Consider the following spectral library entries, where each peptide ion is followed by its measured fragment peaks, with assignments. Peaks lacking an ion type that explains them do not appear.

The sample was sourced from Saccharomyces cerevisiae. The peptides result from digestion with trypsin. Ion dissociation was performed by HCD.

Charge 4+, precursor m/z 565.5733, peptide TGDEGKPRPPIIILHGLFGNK
m/z:110.07; rel_int:100; id:imm H
m/z:129.10; rel_int:84; id:y1-H2O
m/z:635.36; rel_int:57; id:y6
m/z:772.41; rel_int:47; id:y7
m/z:561.32; rel_int:37; id:b16(3+)
m/z:631.35; rel_int:36; id:b12(2+)
m/z:159.08; rel_int:32; id:b2
m/z:386.71; rel_int:31; id:y7(2+)
m/z:687.89; rel_int:30; id:b13(2+)
m/z:131.08; rel_int:29; id:y2(2+)
m/z:465.25; rel_int:24; id:y4
m/z:274.10; rel_int:24; id:b3
m/z:147.11; rel_int:23; id:y1
m/z:120.08; rel_int:20; id:imm F
m/z:619.72; rel_int:18; id:y17(3+)
m/z:836.52; rel_int:18; id:y15(2+)
m/z:186.12; rel_int:17; id:GK internal
m/z:574.81; rel_int:17; id:b11(2+)
m/z:744.44; rel_int:17; id:b14(2+)
m/z:130.09; rel_int:17; id:y1-NH3
m/z:885.50; rel_int:15; id:y8
m/z:701.07; rel_int:14; id:y19(3+)
m/z:318.18; rel_int:14; id:y3
m/z:540.56; rel_int:13; id:y20(4+) iso1
m/z:245.08; rel_int:11; id:DE internal
m/z:542.32; rel_int:11; id:b15(3+)
m/z:720.08; rel_int:11; id:y20(3+)
m/z:540.31; rel_int:11; id:y20(4+)
m/z:261.16; rel_int:10; id:y2
m/z:217.08; rel_int:10; id:DE-CO internal
m/z:254.16; rel_int:10; id:PR internal
m/z:998.58; rel_int:8; id:y9
m/z:662.73; rel_int:8; id:y18(3+)
m/z:244.13; rel_int:8; id:y2-NH3
m/z:578.33; rel_int:8; id:y5
m/z:558.01; rel_int:7; id:y15(3+)
m/z:102.06; rel_int:7; id:imm E
m/z:678.89; rel_int:7; id:b13-H2O(2+)
m/z:173.06; rel_int:7; id:GD internal
m/z:709.94; rel_int:7; id:y13(2+)
Assignment confidence: 99%